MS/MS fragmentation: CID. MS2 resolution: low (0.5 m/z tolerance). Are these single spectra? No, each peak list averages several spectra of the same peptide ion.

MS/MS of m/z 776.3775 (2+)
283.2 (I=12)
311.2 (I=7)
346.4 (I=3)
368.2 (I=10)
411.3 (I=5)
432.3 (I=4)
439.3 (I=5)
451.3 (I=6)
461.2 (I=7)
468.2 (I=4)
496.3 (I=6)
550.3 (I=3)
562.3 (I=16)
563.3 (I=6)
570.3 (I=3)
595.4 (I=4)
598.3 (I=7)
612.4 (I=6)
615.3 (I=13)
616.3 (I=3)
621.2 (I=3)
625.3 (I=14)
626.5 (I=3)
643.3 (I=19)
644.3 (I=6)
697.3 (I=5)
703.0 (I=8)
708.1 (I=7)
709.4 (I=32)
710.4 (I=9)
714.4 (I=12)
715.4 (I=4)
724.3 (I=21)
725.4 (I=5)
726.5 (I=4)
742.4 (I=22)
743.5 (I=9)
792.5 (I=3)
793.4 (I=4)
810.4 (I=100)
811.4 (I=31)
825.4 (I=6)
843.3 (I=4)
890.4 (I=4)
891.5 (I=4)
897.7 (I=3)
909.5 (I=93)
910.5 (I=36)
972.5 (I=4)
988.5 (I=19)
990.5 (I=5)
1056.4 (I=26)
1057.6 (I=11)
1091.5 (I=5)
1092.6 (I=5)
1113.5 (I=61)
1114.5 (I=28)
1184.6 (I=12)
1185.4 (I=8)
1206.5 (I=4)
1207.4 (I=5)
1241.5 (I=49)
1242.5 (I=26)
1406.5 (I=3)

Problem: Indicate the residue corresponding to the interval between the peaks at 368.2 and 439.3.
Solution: That is a gap of 71.1, so it matches alanine (A) (residue mass 71.0).

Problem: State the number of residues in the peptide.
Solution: 14 residues in total.

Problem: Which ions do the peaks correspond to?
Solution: 461.2 [y4+]; 562.3 [y5+ +T]; 709.4 [y6+ +F]; 810.4 [y7+ +T]; 909.5 [y8+ +V]; 1056.4 [y9+ +F]; 1113.5 [y10+ +G]; 1184.6 [y11+ +A]; 1241.5 [y12+ +G]; 703.0 [y13++ +Y]; 311.2 [b2+ +FY]; 368.2 [b3+ +G]; 439.3 [b4+ +A]; 496.3 [b5+ +G]; 643.3 [b6+ +F]; 742.4 [b7+ +V]; 843.3 [b8+ +T]; 990.5 [b9+ +F]; 1091.5 [b10+ +T]; 1206.5 [b11+ +D]; 792.5 [y7-H2O+]; 793.4 [y7-NH3+]; 891.5 [y8-H2O+]; 625.3 [b6-H2O+]; 724.3 [b7-H2O+]; 825.4 [b8-H2O+]; 972.5 [b9-H2O+]; 283.2 [a2+]; 411.3 [a4+]; 468.2 [a5+]; 615.3 [a6+]; 714.4 [a7+]; 563.3 [y5+ isotope]; 644.3 [b6+ isotope]; 710.4 [y6+ isotope]; 725.4 [b7-H2O+ isotope]; 743.5 [b7+ isotope]; 811.4 [y7+ isotope]; 910.5 [y8+ isotope]; 1057.6 [y9+ isotope]; 1114.5 [y10+ isotope]; 1185.4 [y11+ isotope]; 1242.5 [y12+ isotope]

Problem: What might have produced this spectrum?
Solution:
- FYGAGFVTFTDQAK | 0.99

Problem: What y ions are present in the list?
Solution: y4, y5, y6, y7, y8, y9, y10, y11, y12 and y13.